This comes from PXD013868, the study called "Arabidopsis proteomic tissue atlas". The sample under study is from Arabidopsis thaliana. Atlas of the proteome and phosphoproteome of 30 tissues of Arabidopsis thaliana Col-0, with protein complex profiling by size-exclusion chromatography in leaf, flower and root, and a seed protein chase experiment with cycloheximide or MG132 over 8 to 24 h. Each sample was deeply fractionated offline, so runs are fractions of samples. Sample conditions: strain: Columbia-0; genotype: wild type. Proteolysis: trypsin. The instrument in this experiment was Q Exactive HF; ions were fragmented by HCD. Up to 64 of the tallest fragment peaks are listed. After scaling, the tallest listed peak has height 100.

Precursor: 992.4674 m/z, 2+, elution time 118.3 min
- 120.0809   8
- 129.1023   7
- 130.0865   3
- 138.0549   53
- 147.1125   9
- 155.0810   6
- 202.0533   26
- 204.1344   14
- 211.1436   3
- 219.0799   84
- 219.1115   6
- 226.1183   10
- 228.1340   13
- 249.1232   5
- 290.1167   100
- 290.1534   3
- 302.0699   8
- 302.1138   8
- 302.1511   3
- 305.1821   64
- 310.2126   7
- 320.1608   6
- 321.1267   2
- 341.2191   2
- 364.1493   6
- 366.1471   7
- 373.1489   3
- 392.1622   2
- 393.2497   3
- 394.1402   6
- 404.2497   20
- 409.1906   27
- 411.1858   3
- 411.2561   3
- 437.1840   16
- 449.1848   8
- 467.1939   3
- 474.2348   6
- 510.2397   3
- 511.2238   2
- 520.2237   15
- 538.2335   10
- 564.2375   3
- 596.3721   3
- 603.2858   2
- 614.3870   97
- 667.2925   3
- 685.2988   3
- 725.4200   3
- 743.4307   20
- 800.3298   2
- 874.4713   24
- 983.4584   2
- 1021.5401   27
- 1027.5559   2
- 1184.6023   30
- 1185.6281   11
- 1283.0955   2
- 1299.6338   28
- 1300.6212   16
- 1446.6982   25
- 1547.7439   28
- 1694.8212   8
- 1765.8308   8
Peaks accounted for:
Imm-F: 120.0809
y1-H2O: 129.1023
y1-NH3: 130.0865
y1: 147.1125
b2-CH4SO: 155.0810
y2: 204.1344
int PL: 211.1436
b2: 219.0799
int AF: 219.1115
b3-CH4SO: 226.1183
int FT: 249.1232
b3: 290.1167
int AFT-H2O: 302.1511
y3: 305.1821
int PLV: 310.2126
int AFT: 320.1608
int TFD: 364.1493
int M[+15.9949]AF: 366.1471
y4: 404.2497
a4: 409.1906
b4: 437.1840
int M[+15.9949]AFT: 467.1939
b5-CH4SO: 474.2348
a5: 510.2397
b5-H2O: 520.2237
b5: 538.2335
y6-H2O: 596.3721
y6: 614.3870
b6-H2O: 667.2925
b6: 685.2988
y7-H2O: 725.4200
y7: 743.4307
b7: 800.3298
y8: 874.4713
prec-H2O++: 983.4584
y9: 1021.5401
y10: 1184.6023
y11: 1299.6338
y12: 1446.6982
y13: 1547.7439
y14: 1694.8212
Sequences that fit: {"AM[+15.9949]AFTFDYFMEPLVTGK": "almost certain"}
Molecular formula: C93H134N18O26S2
Calculated mass: 1982.9158 Da
Precursor mass error: +2.2 ppm
Explained intensity: 80%
Backbone bonds with an ion: 14 of 16
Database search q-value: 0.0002